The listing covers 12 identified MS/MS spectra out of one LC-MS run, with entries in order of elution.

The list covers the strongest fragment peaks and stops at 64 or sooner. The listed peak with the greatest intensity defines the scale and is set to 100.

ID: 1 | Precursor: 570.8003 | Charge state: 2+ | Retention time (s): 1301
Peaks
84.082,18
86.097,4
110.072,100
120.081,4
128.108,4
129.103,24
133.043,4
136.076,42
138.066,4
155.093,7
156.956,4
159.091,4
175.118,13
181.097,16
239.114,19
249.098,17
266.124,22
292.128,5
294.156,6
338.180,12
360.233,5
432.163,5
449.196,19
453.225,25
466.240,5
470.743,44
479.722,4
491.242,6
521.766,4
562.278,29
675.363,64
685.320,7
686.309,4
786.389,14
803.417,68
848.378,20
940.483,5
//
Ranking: {"VTHQLINC(cam)R": "99%"}
Formula: C47H81N17O14S; Bonds covered: 6 of 8; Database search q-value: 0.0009; Precursor neutral mass: 1139.586 Da
Fragment annotation:
ion	m/z
immonium L/I	86.097
immonium H	110.072
immonium C(cam)	133.043
y1	175.118
int. TH	239.114
int. HQ	266.124
b3	338.180
y3-NH3	432.163
y3	449.196
b4	466.240
y7^2	470.743
y4	562.278
y5	675.363
y6-NH3	786.389
y6	803.417
y7	940.483

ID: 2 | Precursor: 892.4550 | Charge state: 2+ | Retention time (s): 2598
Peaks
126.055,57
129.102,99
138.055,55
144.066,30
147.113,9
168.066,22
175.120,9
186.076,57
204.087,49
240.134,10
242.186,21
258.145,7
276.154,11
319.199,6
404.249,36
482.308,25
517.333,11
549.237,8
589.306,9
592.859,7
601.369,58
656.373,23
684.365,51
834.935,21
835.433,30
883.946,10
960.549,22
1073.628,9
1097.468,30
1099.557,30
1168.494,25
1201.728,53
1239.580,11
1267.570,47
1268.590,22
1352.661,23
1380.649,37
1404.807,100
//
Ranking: {"DYRGNTQFDAVIKEK": "99%"}
Formula: C78H122N22O26; Bonds covered: 7 of 14; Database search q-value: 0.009; Precursor neutral mass: 1782.895 Da
Fragment annotation:
ion	m/z
y1-H2O	129.102
y1	147.113
y2-H2O	258.145
y2	276.154
y3	404.249
y4	517.333
b9^2	549.237
y14^2	834.935
y14^2 isotope	835.433
prec-NH3^2	883.946
b9	1097.468
b10	1168.494
a11	1239.580
b11	1267.570
a12	1352.661
b12	1380.649

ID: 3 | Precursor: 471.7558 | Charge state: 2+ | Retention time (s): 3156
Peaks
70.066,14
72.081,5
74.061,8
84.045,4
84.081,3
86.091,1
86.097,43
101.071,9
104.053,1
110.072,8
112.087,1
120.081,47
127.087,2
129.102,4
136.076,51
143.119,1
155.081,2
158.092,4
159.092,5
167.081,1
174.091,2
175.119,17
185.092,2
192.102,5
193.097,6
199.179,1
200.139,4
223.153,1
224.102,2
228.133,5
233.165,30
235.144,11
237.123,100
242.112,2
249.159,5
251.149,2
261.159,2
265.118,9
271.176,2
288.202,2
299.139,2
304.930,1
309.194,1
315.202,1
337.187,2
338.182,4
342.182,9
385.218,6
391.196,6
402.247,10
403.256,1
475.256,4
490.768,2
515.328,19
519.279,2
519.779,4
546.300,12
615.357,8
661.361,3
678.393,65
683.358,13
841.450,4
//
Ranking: {"TYYINLR": "99%"}
Formula: C44H67N11O12; Bonds covered: 6 of 6; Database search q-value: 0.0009; Precursor neutral mass: 941.497 Da
Fragment annotation:
ion	m/z
a1	74.061
immonium L/I	86.097
immonium R-NH3	112.087
immonium Y	136.076
y1-NH3	158.092
y1	175.119
int. IN-CO	200.139
int. IN	228.133
a2	237.123
b2	265.118
y2-NH3	271.176
y2	288.202
y3-NH3	385.218
int. YIN	391.196
y3	402.247
y4	515.328
y5-NH3	661.361
y5	678.393
y6	841.450

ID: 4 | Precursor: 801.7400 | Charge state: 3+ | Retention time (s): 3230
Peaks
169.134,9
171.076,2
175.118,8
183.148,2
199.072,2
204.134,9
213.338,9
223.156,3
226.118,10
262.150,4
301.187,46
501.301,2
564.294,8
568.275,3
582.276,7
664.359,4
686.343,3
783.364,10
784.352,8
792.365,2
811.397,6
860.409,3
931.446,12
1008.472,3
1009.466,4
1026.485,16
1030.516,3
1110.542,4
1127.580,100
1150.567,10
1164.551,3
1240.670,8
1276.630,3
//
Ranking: {"TNKDGYYLAHIPVANQNLESR": "90%"}
Formula: C105H163N31O34; Bonds covered: 8 of 20; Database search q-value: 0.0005; Precursor neutral mass: 2402.198 Da
Fragment annotation:
ion	m/z
y1	175.118
b2-NH3	199.072
y2	262.150
y10^2	564.294
b10^2	582.276
y7	860.409
y8	931.446
b9-H2O	1008.472
b9-NH3	1009.466
b9	1026.485
y9	1030.516
y10-NH3	1110.542
y10	1127.580
y11	1240.670
b11	1276.630

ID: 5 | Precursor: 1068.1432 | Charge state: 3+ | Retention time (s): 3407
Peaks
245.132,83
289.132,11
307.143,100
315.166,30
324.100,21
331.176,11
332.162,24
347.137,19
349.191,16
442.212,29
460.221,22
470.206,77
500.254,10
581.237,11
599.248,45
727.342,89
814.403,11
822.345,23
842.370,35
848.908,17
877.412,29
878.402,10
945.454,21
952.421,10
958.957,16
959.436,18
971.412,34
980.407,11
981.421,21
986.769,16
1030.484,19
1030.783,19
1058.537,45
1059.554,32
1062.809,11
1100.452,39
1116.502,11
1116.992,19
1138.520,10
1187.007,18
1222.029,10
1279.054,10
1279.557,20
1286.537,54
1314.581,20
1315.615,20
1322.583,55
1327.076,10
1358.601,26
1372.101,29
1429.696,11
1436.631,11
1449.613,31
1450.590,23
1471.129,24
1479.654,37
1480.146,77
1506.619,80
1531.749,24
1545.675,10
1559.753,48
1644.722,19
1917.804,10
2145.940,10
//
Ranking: {"LMSQVSNAARPWSMHGYWEEDKEYC(cam)K": "99%"}
Formula: C140H204N38O43S3; Bonds covered: 18 of 25; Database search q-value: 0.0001; Precursor neutral mass: 3201.408 Da
Fragment annotation:
ion	m/z
b2	245.132
y2-H2O	289.132
y2	307.143
int. SQV	315.166
int. YC(cam)	324.100
b3	332.162
int. MSQ	347.137
b4-H2O	442.212
b4	460.221
y3	470.206
y4-H2O	581.237
y4	599.248
y5	727.342
y12^2	822.345
y6	842.370
b15^2	848.908
b16^2	877.412
b17^2	958.957
y7	971.412
y24^3	986.769
b10	1058.537
y8	1100.452
b19^2	1116.502
y19^2	1222.029
y20^2	1279.054
y20^2 isotope	1279.557
y9	1286.537
y21^2	1322.583
b23-NH3^2	1358.601
y22^2	1372.101
y10	1449.613
y24-NH3^2	1471.129
y24^2	1479.654
y24^2 isotope	1480.146
y11	1506.619
a14	1531.749
b14	1559.753

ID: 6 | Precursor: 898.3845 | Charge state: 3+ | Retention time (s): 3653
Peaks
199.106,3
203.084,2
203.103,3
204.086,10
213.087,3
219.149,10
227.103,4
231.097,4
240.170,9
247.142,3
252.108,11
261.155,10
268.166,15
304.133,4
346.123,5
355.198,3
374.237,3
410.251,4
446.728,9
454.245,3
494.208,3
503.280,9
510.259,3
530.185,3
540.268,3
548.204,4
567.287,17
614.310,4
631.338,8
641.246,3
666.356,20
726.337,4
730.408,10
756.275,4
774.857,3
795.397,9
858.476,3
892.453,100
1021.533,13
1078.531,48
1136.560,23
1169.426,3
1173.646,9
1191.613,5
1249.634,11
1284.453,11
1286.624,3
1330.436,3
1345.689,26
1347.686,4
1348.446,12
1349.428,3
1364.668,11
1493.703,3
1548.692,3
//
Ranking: {"NHNQM(ox)DSM(ox)DQDPGIWPEVGYATR": "99%"}
Formula: C112H165N33O41S2; Bonds covered: 12 of 22; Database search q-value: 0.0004; Precursor neutral mass: 2692.132 Da
Fragment annotation:
ion	m/z
int. PE-CO	199.106
int. DP	213.087
int. PE	227.103
b2	252.108
int. PGI	268.166
y8^2	446.728
int. PGIW	454.245
b4	494.208
y4	510.259
y5	567.287
b5	641.246
y6	666.356
b6	756.275
y7	795.397
y8	892.453
y9	1078.531
b10-CH4SO	1169.426
y10	1191.613
b11-CH4SO	1284.453
b11-H2O	1330.436
y12	1345.689
b11	1348.446
Further peaks fit a co-eluting peptide: MATEDIDYQVQELNK (2+), giving b2 203.084, y2 261.155, b3 304.133, y3 374.237, y4 503.280, b5 548.204, y5 631.338, y6 730.408, y8 1021.533, y9 1136.560, y10 1249.634, y11 1364.668, y12 1493.703

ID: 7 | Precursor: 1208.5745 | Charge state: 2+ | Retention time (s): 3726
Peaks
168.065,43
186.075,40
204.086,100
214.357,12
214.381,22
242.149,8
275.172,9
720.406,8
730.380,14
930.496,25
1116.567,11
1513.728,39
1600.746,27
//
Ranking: {"LQDTETQSPDNAWSLNNNIAGK": "90%"}
Formula: C101H158N30O39; Bonds covered: 7 of 21; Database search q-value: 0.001; Precursor neutral mass: 2415.134 Da
Fragment annotation:
ion	m/z
b2	242.149
y3	275.172
y7	730.380
y9	930.496
y10	1116.567
y14	1513.728
y15	1600.746

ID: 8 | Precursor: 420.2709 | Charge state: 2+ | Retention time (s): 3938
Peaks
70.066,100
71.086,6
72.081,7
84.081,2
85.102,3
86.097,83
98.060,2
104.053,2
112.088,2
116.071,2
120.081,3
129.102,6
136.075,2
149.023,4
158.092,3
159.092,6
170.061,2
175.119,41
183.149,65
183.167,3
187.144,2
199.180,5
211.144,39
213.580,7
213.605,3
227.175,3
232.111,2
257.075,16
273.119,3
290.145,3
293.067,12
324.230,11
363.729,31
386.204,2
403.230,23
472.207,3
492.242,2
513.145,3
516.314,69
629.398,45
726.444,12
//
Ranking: {"LPLLLDR": "99%"}
Formula: C39H70N10O10; Bonds covered: 6 of 6; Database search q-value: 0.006; Precursor neutral mass: 838.527 Da
Fragment annotation:
ion	m/z
immonium P	70.066
immonium L/I	86.097
immonium R-NH3	112.088
y1-NH3	158.092
y1	175.119
a2	183.149
int. LL-CO	199.180
b2	211.144
int. LL	227.175
y2-NH3	273.119
y2	290.145
b3	324.230
y6^2	363.729
y3-NH3	386.204
y3	403.230
y4	516.314
y5	629.398
y6	726.444

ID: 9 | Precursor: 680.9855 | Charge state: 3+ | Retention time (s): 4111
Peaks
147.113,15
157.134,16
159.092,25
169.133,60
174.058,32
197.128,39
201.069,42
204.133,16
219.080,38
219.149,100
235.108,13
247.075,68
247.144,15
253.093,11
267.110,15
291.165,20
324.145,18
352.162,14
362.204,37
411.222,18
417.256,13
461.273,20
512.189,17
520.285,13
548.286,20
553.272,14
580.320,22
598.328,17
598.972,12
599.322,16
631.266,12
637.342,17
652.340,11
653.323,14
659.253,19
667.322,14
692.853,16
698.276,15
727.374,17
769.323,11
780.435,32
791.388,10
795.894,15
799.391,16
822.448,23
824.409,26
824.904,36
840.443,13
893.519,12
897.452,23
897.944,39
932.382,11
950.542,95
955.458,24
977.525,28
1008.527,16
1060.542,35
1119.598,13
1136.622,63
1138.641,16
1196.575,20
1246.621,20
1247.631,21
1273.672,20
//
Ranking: {"MDFGGMEHWGLVTYNRK": "99%"}
Formula: C91H133N25O25S2; Bonds covered: 12 of 16; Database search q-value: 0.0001; Precursor neutral mass: 2039.935 Da
Fragment annotation:
ion	m/z
y1	147.113
immonium W	159.092
a2	219.080
b2	247.075
y3	417.256
y4	580.320
b11^2	631.266
y10^2	637.342
y11-H2O^2	692.853
y6	780.435
y13^2	795.894
y14^2	824.409
y14^2 isotope	824.904
y7	893.519
y15^2	897.944
y8	950.542
y16^2	955.458
y9-NH3	1119.598
y9	1136.622
y10	1273.672
Further peaks fit a co-eluting peptide: FVPVVDHWGYIEHVASGK (3+), giving y2 204.133, b2 247.144, y3 291.165, y4 362.204, y5 461.273, y6 598.328, y7 727.374, y10 1060.542, y11 1246.621

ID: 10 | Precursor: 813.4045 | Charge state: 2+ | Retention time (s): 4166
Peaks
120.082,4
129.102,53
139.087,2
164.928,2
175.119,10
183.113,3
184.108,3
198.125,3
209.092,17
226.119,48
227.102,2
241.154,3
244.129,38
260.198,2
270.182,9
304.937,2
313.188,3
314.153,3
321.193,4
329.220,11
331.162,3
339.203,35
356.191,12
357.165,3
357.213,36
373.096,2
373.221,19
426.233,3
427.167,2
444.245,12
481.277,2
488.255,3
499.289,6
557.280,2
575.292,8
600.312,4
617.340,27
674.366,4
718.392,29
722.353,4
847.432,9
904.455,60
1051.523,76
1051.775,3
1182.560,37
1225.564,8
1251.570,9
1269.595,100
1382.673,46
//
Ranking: {"DKLSMFGETPFPTR": "99%"}
Formula: C73H112N18O22S; Bonds covered: 10 of 13; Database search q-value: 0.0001; Precursor neutral mass: 1624.794 Da
Fragment annotation:
ion	m/z
immonium F	120.082
y1	175.119
b2-H2O	226.119
b2-NH3	227.102
b2	244.129
a3	329.220
b3-H2O	339.203
y3-NH3	356.191
b3	357.213
y3	373.221
b4-H2O	426.233
b4	444.245
b5-H2O	557.280
b5	575.292
y5-NH3	600.312
y5	617.340
y6	718.392
b6	722.353
y7	847.432
y8	904.455
y9	1051.523
y10	1182.560
y11	1269.595
y12	1382.673

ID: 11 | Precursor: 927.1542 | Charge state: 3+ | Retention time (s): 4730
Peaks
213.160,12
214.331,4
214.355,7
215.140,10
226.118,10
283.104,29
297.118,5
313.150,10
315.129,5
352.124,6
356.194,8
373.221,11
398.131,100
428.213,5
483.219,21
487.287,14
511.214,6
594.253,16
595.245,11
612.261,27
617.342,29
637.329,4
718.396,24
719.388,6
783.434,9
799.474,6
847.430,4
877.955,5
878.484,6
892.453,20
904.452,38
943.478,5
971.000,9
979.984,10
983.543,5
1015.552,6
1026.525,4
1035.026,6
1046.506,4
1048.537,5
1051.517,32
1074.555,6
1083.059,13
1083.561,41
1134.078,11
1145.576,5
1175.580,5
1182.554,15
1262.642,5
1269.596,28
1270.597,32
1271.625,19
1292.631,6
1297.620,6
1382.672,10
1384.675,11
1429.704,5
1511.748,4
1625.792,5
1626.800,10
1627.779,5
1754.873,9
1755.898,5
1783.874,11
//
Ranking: {"VLEGQLAAITPGSLHFVDDVTEPSGVK": "90%"}
Formula: C124H199N31O41; Bonds covered: 8 of 26; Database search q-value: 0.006; Precursor neutral mass: 2778.441 Da
Fragment annotation:
ion	m/z
b2	213.160
y5	487.287
b9-NH3	878.484
y17^2	892.453
y20-NH3^2	1026.525
y20^2	1035.026
y10	1046.506
y11	1145.576
y12	1292.631
y13	1429.704
y17	1783.874

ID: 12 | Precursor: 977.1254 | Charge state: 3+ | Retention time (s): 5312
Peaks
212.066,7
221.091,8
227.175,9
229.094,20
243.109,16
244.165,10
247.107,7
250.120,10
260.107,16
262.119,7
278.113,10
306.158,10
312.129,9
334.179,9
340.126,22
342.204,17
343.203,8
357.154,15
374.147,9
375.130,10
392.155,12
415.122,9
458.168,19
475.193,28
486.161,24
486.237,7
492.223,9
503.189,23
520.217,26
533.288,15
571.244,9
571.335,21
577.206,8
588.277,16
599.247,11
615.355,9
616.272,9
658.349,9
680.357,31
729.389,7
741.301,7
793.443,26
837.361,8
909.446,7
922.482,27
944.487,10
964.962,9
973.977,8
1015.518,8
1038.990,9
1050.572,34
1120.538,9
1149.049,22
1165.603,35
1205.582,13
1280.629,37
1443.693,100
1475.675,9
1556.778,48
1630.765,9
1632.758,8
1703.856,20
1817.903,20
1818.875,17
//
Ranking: {"GANNYIGYMQNFIYDDKEIFNLMR": "99%"}
Formula: C132H193N33O39S2; Bonds covered: 18 of 23; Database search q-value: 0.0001; Precursor neutral mass: 2928.354 Da
Fragment annotation:
ion	m/z
int. GY	221.091
int. NN	229.094
b3	243.109
int. NY-CO	250.120
int. MQ	260.107
int. NF	262.119
int. NY	278.113
y2	306.158
int. YIG	334.179
b4-NH3	340.126
b4	357.154
int. MQN	374.147
int. NNY	392.155
a5	492.223
b5-NH3	503.189
b5	520.217
y4	533.288
b6-NH3	616.272
y5	680.357
y6	793.443
y14^2	909.446
y7	922.482
y15-NH3^2	964.962
y16^2	1038.990
y8	1050.572
y17^2	1120.538
y18^2	1149.049
y9	1165.603
y19^2	1205.582
y10	1280.629
y11	1443.693
y12	1556.778
y13	1703.856
y14	1817.903

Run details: organism=Dreissena polymorpha. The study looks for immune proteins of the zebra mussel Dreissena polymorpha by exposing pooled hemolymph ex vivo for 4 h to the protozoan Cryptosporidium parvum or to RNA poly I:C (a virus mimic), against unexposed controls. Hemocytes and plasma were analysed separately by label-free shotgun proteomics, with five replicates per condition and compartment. The digesting enzyme was trypsin. Instrument for these spectra: Q Exactive HF.